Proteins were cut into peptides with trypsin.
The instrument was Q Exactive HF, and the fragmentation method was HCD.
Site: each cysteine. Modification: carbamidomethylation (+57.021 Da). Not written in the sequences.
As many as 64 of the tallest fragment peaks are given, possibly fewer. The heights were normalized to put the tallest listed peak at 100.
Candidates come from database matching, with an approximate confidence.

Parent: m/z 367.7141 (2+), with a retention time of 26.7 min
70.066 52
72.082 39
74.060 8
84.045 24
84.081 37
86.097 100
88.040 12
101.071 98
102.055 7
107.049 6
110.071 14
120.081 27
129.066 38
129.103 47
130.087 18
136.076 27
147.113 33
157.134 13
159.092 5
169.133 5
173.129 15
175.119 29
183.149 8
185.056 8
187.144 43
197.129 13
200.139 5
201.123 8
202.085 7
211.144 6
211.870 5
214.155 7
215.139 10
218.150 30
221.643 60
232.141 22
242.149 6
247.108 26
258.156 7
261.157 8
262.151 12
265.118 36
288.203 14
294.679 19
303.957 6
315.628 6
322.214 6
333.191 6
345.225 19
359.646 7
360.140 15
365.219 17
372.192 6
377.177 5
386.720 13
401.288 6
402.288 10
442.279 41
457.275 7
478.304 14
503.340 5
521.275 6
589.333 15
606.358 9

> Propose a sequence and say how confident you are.
1) GAQLFAK: 98%

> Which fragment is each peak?
84.05: imm Q-17 | 84.08: imm K-17 | 86.10: imm L/I | 101.07: a2 | 120.08: imm F | 129.07: b2 | 129.10: y1-18 | 130.09: y1-17 | 147.11: y1 | 200.14: y2-18 | 201.12: y2-17 | 218.15: y2 | 365.22: y3 | 478.30: y4 | 589.33: y5-17 | 606.36: y5

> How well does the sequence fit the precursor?
The m/z calculates to 367.7134, so the error is +1.9 ppm.

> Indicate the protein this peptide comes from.
Synaptopodin-2 (Synpo2, Q91YE8), residues 865 to 871.

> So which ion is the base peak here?
The peak at m/z 86.097 is assigned to imm L/I, which represents the immonium ion of leucine or isoleucine.